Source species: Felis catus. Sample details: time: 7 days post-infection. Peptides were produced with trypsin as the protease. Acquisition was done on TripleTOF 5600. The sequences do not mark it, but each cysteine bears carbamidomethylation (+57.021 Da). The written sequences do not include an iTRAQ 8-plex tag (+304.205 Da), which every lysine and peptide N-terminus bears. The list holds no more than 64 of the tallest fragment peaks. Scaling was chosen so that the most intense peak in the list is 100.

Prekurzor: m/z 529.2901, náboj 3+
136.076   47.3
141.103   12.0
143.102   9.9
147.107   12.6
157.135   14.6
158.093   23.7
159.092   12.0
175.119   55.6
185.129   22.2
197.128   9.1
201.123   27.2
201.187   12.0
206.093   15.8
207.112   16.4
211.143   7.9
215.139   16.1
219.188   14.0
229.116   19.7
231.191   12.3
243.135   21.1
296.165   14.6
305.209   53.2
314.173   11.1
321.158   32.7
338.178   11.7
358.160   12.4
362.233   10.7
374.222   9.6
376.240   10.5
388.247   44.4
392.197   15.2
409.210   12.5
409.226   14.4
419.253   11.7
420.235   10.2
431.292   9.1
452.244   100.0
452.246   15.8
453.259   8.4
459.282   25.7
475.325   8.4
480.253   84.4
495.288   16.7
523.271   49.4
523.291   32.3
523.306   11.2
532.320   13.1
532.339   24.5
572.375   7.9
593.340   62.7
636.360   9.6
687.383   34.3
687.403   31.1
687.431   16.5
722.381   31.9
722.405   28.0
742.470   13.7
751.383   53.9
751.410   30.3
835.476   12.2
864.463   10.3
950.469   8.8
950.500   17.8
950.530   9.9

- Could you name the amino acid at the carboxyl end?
  R = arginine.

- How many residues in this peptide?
  It contains 11 residues.

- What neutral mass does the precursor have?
  1584.848 Da, which is the difference m/z − 1.00728 multiplied by 3.

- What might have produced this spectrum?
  {"M[+15.9949]ALDIEIAAYR": "99%"}

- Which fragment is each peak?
  136.08 imm. Y, 158.09 y1-NH3, 175.12 y1, 314.17 EIA internal, 321.16 y2-NH3, 338.18 y2, 358.16 DIE internal, 392.20 y3-NH3, 409.23 y3, 452.25 b1, 480.25 y4, 495.29 a2, 523.29 b2, 593.34 y5, 636.36 b3, 722.38 y6, 751.38 b4, 835.48 y7, 950.50 y8

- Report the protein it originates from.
  IF rod domain-containing protein (NEFH, A0ABI7ZCU4), residues 390 to 400 (shared; other genes: 3).

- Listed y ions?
  y1, y2, y3, y4, y5, y6, y7 and y8.